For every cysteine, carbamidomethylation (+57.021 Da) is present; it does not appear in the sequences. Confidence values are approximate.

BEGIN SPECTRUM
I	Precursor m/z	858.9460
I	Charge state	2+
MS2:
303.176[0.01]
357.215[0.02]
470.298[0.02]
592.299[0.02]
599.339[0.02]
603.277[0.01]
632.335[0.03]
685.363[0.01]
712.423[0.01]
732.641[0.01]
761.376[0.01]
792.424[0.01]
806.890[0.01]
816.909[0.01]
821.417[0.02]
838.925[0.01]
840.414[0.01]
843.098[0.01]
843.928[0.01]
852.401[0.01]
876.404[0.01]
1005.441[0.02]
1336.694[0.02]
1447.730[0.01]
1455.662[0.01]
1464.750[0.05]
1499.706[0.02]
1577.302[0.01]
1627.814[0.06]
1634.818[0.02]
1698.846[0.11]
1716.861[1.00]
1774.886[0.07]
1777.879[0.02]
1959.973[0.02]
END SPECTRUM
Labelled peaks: 357.22 [b(3)] | 470.30 [b(4)] | 599.34 [b(5)] | 632.34 [y(5)] | 712.42 [b(6)] | 761.38 [y(6)] | 876.40 [y(7)] | 1005.44 [y(8)] | 1716.86 [parent]
Candidate sequences:
1) EKVLELEDELQESR | 90%
Chemical formula: C72H121N19O29; Mass error: +11.5 ppm; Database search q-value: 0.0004; Measured neutral mass: 1715.877 Da

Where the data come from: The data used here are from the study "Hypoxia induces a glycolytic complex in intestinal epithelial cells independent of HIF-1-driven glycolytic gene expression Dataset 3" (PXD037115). The sample comes from Homo sapiens. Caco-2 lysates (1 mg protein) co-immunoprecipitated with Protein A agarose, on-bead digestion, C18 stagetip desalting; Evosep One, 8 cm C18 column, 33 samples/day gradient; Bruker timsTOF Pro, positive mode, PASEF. Proteolysis was carried out with trypsin. The peak lists were processed by MaxQuant, which moves fragments of known charge to their 1+ m/z.